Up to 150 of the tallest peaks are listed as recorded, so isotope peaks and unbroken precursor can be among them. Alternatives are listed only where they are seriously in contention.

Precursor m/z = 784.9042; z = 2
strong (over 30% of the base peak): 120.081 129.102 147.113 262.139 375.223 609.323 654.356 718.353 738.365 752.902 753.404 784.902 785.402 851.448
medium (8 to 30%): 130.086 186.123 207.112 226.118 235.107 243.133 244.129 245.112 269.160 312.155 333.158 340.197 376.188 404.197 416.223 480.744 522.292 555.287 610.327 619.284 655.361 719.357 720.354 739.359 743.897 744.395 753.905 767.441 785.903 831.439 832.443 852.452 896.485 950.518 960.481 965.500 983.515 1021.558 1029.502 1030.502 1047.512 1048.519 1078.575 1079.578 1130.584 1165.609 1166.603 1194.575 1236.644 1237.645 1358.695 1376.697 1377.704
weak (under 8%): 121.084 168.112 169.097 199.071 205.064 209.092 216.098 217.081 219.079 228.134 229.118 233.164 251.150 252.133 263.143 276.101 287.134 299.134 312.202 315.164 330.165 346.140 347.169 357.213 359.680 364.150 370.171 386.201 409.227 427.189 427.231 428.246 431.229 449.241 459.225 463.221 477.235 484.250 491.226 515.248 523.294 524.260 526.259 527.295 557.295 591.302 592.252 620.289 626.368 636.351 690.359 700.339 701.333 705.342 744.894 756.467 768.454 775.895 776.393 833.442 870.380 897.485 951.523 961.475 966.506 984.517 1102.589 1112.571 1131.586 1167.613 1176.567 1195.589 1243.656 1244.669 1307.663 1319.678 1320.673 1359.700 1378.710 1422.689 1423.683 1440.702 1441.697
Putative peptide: KGM[Oxidation]ASGAVIESFLDK
Estimated probability: 99%
Alternatives: none in contention
Modified residues: oxidation on M3; Molecular formula: C68H113N17O23S; Share of listed intensity explained: 89%; Bonds covered: 14 of 14
What each peak is: F immonium 120.081, F immonium 13C 121.084, y1-18 129.102, y1-17 130.086, y1 147.113, b2-18 168.112, b2-17 169.097, b2 186.123, int(ES-18) 199.071, int(GM[Oxidation]) 205.064, int(SF-28) 207.112, int(ASG) 216.098, int(ES) 217.081, int(M[Oxidation]A) 219.079, int(GAV) 228.134, int(LD) 229.118, int(SF) 235.107, int(IE) 243.133, y2-18 244.129, y2-17 245.112, y2 262.139, y2 13C 263.143, b3-64 269.160, int(GM[Oxidation]A) 276.101, int(ASGA) 287.134, int(IES-18) 312.155, int(SGAV) 315.164, int(IES) 330.165, b3 333.158, b4-64 340.197, int(ESF-18) 346.140, y3-18 357.213, b8^2 359.680, int(ESF) 364.150, y3 375.223, int(FLD) 376.188, b4 404.197, b9^2 416.223, b5-64 427.231, int(SFLD) 463.221, int(IESF) 477.235, b10^2 480.744, b6-64 484.250, b5 491.226, y4 522.292, y4 13C 523.294, b11^2 524.260, b7-64 555.287, y5 609.323, y5 13C 610.327, b7 619.284, b7 13C 620.289, b8-64 654.356, b8-64 13C 655.361, a8 690.359, b8-18 700.339, b8-17 701.333, b8 718.353, b8 13C 719.357, b8 13C2 720.354, y6 738.365, precursor-64^2 752.902, precursor-64^2 13C 753.404, precursor-64^2 13C2 753.905, b9-64 767.441, precursor-18^2 775.895, precursor-17^2 776.393, precursor^2 784.902, precursor^2 13C 785.402, precursor^2 13C2 785.903, b9 831.439, b9 13C 832.443, b9 13C2 833.442, y7 851.448, y7 13C 852.452, b10-64 896.485, b10-64 13C 897.485, y8 950.518, y8 13C 951.523, b10 960.481, b11-64 983.515, b11-64 13C 984.517, y9 1021.558, b11-18 1029.502, b11-18 13C 1030.502, b11 1047.512, b11 13C 1048.519, y10 1078.575, y10 13C 1079.578, b12-64 1130.584, b12-64 13C 1131.586, y11 1165.609, y11 13C 1166.603, y11 13C2 1167.613, b12-18 1176.567, b12 1194.575, b12 13C 1195.589, y12 1236.644, y12 13C 1237.645, b13 1307.663, y13-64 1319.678, y13-64 13C 1320.673, b14-64 1358.695, b14-64 13C 1359.700, y14-64 1376.697, y14-64 13C 1377.704, y14-64 13C2 1378.710, b14 1422.689, b14 13C 1423.683, y14 1440.702, y14 13C 1441.697

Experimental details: For digestion, trypsin was used. Method used for fragmentation: HCD.